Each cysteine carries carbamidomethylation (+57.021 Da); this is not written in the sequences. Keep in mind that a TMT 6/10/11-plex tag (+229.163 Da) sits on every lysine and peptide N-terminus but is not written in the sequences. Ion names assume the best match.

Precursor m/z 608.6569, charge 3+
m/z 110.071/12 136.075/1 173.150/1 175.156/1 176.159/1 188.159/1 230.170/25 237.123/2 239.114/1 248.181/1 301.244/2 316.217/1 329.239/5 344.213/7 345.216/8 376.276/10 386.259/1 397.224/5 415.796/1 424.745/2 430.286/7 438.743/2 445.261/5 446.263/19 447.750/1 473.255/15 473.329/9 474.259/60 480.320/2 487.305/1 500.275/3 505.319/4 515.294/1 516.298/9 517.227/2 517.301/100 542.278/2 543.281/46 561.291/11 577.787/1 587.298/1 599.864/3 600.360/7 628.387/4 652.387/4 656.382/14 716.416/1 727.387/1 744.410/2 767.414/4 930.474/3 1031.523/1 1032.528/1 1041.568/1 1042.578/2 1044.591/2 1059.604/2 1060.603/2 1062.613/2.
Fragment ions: 376.276 y1 +K, 505.319 y2 +E, 652.387 y3 +F, 767.414 y4 +D, 930.474 y5 +Y, 1031.523 y6 +T, 329.239 b1 +V, 430.286 b2 +T, 656.382 b4 +PE, 397.224 b5++ +H, 447.750 b6++ +T, 487.305 y2-H2O, 438.743 b6-H2O++, 577.787 b8-H2O++, 301.244 a1, 628.387 a4, 110.071 imm(H), 136.075 imm(Y), 230.170 whole tag, 1032.528 y6 iso1
Sequence: VTPEHTYDFEK [99%]
Monoisotopic mass: 1822.9507 Da
Explained intensity: 24%
Bonds covered: 9 of 10
Protein: Ribonucleoside-diphosphate reductase large subunit (Rrm1, P07742)
Order taken from the database: P3-E4

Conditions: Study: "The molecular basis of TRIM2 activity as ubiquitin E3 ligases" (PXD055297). Species in the dataset: Homo sapiens and Mus musculus. The sample: method: TMT isobaric labelling, high pH reversed-phase fractionation, nanoLC-MS/MS DDA; fraction: fraction 10. The sample was digested using trypsin. For these spectra the fragmentation method was HCD.